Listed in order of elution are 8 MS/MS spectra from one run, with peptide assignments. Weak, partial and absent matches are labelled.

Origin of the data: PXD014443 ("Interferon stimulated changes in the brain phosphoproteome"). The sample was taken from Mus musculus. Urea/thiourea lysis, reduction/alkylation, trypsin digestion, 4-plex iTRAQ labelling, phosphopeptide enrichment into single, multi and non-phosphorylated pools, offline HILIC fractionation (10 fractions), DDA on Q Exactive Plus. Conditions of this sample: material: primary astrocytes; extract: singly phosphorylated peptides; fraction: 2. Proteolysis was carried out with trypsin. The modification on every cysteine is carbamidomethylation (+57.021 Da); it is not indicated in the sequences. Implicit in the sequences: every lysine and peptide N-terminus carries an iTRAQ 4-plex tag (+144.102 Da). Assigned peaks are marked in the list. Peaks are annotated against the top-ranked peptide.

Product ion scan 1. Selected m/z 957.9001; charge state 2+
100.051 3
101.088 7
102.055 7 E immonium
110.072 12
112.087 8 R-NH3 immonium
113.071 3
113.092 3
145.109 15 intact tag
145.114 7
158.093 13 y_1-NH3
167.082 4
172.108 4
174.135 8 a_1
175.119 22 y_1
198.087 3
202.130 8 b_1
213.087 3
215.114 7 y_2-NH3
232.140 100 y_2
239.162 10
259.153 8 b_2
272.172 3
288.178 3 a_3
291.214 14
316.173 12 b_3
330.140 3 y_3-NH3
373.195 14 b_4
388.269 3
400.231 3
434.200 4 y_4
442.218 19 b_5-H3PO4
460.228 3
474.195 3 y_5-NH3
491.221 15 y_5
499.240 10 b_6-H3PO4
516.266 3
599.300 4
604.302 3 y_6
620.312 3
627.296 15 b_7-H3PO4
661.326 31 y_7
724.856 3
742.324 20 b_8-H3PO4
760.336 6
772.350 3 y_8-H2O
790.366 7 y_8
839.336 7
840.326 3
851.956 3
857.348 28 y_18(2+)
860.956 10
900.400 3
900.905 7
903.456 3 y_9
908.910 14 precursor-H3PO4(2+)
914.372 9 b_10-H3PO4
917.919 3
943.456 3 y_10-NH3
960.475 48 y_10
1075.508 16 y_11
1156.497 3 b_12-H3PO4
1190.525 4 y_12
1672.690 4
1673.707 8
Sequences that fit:
#1 GGGGS[Phospho]GQDN[Deamidated]GLEGLGSDGR	90%
Chemical formula: C68[13C]3H116N24[15N]O35P
Bond coverage: 15 of 18

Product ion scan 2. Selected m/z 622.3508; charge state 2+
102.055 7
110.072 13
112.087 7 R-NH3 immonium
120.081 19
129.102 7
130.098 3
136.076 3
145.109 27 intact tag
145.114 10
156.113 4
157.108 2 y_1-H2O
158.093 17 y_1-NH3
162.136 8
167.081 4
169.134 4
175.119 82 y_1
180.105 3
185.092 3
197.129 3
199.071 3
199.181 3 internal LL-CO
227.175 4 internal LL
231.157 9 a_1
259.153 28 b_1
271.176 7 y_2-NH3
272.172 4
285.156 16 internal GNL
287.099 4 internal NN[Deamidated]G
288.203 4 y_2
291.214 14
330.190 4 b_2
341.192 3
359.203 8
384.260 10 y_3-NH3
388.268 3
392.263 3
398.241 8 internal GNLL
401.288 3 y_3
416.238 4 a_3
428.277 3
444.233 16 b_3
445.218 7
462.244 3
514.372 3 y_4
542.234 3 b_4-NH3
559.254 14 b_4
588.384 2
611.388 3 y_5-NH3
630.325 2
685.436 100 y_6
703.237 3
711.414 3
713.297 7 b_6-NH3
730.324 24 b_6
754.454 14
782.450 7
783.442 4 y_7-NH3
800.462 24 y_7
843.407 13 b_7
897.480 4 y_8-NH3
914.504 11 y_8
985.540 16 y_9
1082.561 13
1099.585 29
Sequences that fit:
#1 NANN[Deamidated]GNLLLR	99%
Chemical formula: C49[13C]3H90N17[15N]O17
Bond coverage: 8 of 9

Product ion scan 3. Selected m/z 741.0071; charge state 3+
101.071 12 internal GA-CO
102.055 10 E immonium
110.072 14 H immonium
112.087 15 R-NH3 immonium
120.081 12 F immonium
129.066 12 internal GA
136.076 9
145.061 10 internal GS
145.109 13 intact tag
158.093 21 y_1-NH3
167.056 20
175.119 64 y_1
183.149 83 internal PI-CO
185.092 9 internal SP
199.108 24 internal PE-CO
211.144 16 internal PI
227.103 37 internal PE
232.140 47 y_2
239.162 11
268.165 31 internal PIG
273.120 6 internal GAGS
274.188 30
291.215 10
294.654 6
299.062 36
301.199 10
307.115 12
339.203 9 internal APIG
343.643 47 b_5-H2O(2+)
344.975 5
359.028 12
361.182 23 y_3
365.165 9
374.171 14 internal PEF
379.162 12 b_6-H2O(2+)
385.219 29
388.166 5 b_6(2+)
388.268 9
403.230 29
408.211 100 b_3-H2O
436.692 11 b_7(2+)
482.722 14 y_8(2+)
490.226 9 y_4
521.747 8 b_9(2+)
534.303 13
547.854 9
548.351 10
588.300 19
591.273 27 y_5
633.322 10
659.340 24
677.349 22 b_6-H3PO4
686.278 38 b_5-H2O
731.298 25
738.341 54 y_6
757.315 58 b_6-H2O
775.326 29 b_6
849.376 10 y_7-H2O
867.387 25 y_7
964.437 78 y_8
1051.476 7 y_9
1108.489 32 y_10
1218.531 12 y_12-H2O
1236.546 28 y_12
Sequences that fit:
#1 HGSPT[Phospho]APIGAGSPEFTEQ[Deamidated]GR	55%

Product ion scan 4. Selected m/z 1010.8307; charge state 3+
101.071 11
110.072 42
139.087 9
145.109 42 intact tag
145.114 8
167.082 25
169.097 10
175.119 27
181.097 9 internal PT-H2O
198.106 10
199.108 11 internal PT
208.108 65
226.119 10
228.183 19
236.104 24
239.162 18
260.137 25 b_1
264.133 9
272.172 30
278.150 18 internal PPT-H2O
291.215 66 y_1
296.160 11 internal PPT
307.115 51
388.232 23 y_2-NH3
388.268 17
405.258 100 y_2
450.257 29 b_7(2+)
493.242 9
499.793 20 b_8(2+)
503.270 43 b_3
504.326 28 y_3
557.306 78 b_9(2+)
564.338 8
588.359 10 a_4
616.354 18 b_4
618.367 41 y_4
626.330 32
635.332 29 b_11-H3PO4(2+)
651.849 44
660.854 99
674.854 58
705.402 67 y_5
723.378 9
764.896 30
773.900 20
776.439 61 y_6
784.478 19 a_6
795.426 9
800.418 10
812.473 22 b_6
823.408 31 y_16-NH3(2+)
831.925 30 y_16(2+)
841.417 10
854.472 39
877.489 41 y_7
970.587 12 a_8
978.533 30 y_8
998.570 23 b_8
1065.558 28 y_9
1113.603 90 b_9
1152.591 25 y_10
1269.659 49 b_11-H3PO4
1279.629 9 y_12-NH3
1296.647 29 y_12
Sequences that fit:
#1 DSRLPVSVDSS[Phospho]PPTAGSSSTTASNVNK selected as M+1	90%
#2 DSRLPVSVDS[Phospho]SPPTAGSSSTTASNVNK selected as M+1	5%
Same sequence; the site is what is uncertain.
Chemical formula: C116[13C]6H206N35[15N]2O50P
Bond coverage: 19 of 26

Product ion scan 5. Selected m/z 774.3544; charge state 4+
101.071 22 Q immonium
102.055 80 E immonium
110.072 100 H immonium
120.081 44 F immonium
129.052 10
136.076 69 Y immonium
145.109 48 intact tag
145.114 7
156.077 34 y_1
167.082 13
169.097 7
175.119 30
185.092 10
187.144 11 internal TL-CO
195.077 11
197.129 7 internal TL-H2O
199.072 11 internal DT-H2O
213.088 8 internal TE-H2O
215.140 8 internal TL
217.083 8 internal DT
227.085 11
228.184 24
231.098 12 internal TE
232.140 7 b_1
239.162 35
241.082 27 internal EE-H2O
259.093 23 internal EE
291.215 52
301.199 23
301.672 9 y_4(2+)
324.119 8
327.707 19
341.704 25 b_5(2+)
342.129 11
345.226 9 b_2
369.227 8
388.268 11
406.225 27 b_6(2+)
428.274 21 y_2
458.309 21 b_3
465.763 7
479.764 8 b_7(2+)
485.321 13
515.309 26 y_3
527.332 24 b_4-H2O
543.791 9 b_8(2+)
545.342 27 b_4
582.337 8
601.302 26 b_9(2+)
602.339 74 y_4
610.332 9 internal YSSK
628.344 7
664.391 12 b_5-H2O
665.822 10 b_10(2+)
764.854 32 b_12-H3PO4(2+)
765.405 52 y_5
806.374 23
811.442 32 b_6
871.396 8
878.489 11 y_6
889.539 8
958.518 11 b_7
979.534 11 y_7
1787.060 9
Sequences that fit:
#1 SLLSHEFQDET[Phospho]DTEEETLYSSKH selected as M+1	90%
#2 SLLSHEFQDETDT[Phospho]EEETLYSSKH selected as M+1	10%
Same sequence; the site is what is uncertain.
Chemical formula: C124[13C]6H198N31[15N]2O52P
Bond coverage: 17 of 22

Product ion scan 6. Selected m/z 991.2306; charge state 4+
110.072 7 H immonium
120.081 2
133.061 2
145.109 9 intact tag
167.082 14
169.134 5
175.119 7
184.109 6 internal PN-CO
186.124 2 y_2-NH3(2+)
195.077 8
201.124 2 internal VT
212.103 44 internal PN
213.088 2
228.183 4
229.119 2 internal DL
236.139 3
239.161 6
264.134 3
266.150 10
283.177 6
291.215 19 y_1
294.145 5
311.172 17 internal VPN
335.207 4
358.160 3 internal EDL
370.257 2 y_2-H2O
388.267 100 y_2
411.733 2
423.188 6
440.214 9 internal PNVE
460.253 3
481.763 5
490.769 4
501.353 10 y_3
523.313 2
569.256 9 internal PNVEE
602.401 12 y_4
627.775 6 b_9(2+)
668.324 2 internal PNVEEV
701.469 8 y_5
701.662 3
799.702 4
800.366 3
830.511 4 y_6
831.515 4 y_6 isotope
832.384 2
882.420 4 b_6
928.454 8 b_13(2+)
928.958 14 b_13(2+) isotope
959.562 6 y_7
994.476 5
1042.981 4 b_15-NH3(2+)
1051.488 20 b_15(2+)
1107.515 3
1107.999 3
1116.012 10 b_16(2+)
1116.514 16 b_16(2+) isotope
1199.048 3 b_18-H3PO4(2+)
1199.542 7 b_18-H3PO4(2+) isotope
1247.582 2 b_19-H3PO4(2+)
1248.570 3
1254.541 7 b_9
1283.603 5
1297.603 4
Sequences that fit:
#1 GHREEEQEDLTKDMDEPS[Phospho]PVPNVEEVTLPK selected as M+2	80%
#2 GHREEEQEDLTKDMDEPS[Phospho]PVPN[Deamidated]VEEVTLPK selected as M+1	10%
Either deamidation, or the instrument picked a heavier isotope.

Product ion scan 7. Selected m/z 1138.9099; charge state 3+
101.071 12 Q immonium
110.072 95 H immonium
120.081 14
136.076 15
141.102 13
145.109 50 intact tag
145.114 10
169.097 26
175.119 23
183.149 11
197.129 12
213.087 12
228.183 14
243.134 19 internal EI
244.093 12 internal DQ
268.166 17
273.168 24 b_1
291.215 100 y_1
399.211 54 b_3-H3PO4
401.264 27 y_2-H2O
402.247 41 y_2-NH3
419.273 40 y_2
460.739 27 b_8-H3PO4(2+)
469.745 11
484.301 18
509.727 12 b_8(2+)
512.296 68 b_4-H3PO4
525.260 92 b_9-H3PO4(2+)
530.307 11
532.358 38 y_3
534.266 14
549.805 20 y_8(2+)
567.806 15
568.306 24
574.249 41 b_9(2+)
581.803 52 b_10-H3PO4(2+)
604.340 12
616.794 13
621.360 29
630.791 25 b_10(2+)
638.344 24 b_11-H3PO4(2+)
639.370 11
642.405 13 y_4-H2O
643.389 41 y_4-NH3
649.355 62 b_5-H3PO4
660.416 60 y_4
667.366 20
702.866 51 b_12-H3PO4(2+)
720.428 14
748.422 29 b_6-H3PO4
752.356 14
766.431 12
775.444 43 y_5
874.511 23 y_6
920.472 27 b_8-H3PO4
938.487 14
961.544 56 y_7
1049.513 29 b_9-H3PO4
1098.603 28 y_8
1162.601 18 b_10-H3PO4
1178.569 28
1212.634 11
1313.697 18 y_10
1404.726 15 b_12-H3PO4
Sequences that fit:
#1 QGS[Phospho]LHVGDEILEINGTNVTNHSVDQLQK selected as M+1	99%
Chemical formula: C136[13C]6H234N41[15N]2O52P
Bond coverage: 13 of 27

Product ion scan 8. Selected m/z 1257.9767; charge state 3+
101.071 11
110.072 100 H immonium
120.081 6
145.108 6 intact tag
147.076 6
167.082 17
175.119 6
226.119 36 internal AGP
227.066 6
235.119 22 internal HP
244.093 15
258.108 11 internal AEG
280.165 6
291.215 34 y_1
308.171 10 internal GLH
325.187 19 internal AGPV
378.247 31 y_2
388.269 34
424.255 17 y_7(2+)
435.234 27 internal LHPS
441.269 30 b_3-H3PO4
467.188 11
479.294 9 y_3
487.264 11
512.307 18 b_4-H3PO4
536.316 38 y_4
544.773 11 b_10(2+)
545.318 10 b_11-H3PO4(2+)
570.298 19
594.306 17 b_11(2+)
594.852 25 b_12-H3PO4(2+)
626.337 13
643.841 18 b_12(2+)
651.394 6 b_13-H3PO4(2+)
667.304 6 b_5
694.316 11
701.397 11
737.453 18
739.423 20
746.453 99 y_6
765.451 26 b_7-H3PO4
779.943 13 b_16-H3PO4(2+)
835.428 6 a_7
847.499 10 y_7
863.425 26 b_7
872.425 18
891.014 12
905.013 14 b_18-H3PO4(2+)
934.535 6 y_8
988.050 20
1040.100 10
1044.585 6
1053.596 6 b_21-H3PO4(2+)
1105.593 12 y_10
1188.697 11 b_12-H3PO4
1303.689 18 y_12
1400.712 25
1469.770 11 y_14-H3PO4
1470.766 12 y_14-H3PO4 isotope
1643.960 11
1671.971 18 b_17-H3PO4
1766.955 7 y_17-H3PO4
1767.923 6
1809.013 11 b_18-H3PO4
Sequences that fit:
#1 RAS[Phospho]AGPVPGAVVIAEGLHPSLPS[Phospho]PTGNSTPLGTSK selected as M+1	95%
Chemical formula: C153[13C]6H266N44[15N]2O55P2
Bond coverage: 14 of 34